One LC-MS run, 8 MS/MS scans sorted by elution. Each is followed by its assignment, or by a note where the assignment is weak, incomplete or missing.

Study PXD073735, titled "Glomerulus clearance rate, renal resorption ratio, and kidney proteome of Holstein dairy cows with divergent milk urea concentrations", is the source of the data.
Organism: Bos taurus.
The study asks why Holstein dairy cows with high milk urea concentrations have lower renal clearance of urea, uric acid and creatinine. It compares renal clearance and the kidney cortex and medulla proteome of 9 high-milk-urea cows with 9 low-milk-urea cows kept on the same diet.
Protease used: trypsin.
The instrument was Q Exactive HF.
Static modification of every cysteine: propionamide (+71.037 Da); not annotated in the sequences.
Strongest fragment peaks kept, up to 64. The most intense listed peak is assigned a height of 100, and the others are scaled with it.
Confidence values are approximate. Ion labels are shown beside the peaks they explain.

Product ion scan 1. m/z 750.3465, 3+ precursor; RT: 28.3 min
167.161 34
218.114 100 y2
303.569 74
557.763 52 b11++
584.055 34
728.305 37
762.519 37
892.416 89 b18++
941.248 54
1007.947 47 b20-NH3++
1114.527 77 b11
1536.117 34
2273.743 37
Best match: RGNVAGDSKNDPPM[Oxidation]EAAGFTAQ, 0.60

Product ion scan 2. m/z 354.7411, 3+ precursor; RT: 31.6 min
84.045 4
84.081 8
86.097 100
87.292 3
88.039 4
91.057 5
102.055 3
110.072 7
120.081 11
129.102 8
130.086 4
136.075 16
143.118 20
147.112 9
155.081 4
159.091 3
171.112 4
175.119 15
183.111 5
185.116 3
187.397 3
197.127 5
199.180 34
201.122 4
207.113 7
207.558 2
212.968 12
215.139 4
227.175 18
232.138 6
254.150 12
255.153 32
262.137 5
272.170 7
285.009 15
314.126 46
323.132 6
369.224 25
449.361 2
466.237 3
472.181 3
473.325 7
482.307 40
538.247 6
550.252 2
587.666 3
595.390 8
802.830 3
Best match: no reliable match

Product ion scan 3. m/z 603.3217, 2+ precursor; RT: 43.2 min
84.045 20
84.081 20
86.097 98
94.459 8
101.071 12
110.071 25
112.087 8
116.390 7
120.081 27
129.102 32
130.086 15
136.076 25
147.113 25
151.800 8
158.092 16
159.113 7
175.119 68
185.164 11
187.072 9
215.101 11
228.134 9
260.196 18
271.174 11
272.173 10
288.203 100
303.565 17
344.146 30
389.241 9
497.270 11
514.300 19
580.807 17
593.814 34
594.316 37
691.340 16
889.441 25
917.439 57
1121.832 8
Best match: unassigned

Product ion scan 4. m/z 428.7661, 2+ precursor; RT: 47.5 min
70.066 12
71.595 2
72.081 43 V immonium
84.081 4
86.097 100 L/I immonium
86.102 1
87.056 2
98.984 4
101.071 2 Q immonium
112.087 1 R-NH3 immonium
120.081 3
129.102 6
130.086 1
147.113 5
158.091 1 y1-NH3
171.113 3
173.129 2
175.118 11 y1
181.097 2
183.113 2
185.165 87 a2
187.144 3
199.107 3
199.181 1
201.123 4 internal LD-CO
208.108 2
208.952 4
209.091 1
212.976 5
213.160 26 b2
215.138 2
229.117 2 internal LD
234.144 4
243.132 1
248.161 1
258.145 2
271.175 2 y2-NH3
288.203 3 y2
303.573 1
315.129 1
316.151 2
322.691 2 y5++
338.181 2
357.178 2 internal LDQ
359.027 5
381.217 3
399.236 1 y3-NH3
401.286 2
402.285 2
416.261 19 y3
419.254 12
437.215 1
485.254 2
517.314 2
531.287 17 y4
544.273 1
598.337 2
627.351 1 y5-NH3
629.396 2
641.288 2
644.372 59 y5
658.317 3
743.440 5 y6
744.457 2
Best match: LVLDQLR, 0.95
Calculated monoisotopic mass: 855.5178 Da
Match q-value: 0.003

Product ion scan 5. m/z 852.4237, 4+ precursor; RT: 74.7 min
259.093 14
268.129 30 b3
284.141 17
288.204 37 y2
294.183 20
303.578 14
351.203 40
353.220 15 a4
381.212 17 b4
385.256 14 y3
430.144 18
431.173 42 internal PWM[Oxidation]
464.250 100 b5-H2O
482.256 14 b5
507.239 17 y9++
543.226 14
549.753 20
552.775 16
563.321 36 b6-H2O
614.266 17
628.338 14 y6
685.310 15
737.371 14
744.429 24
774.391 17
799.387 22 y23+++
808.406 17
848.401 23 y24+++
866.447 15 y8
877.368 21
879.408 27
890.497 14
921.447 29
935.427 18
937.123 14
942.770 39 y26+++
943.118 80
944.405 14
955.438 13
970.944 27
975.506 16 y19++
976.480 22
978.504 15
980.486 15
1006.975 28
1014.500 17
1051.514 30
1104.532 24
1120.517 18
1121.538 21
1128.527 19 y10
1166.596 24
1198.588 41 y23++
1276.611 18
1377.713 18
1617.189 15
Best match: [Acetyl]-AGPLTVPWM[Oxidation]PPHDPGTPALSVVDM[Oxidation]HTGGEPLR, 0.90
Calculated monoisotopic mass: 3405.6486 Da
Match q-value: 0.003

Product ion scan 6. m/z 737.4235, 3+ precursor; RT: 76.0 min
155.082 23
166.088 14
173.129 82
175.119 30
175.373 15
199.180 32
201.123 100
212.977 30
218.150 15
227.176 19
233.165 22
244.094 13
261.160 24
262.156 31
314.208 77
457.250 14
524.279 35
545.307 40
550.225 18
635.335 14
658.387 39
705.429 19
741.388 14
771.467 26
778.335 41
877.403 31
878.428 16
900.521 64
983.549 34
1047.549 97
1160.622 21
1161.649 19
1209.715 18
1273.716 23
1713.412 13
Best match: none found
Some peaks fit a peptide that may have been co-isolated: TVLIM[Oxidation]ELINNVAK (2+), giving 201.123 [b2] | 218.150 [y2] | 314.208 [b3] | 545.307 [y5] | 658.387 [y6] | 771.467 [y7] | 900.521 [y8] | 1047.549 [y9] | 1273.716 [y11]

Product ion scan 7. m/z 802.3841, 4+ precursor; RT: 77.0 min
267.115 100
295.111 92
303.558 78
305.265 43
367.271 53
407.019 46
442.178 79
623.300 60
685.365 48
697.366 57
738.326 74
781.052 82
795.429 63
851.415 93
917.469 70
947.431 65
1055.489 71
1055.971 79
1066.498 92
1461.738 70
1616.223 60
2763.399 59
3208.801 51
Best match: unknown

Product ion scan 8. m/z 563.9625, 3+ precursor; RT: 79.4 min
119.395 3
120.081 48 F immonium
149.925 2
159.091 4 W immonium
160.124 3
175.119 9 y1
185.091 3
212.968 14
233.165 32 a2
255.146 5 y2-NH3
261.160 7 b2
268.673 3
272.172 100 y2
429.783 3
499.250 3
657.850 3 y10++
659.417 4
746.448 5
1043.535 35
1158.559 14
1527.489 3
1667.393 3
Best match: FLDPDRFLWLDPR, 0.80